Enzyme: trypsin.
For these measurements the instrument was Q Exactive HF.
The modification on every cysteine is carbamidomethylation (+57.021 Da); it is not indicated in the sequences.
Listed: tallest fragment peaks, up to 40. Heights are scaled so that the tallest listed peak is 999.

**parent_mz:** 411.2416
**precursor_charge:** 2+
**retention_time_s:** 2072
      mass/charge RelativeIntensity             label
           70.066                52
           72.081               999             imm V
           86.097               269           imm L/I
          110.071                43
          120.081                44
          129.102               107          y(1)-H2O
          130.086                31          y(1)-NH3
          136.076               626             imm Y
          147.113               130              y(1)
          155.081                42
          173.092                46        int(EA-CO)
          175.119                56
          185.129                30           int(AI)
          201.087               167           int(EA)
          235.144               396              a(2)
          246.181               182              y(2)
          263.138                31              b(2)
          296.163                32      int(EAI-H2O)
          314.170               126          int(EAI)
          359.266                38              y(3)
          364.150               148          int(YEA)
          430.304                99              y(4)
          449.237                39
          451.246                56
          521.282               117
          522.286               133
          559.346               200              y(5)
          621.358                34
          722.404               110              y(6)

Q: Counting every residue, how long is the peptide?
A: Residue count: 7.

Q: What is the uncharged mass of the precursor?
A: Taking the proton mass 1.00728 off the m/z and then multiplying by 2 gives 820.469 Da.

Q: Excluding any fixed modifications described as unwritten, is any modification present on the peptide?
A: No, none to report.

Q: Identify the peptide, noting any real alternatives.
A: VYEAIVK (confident, 99%)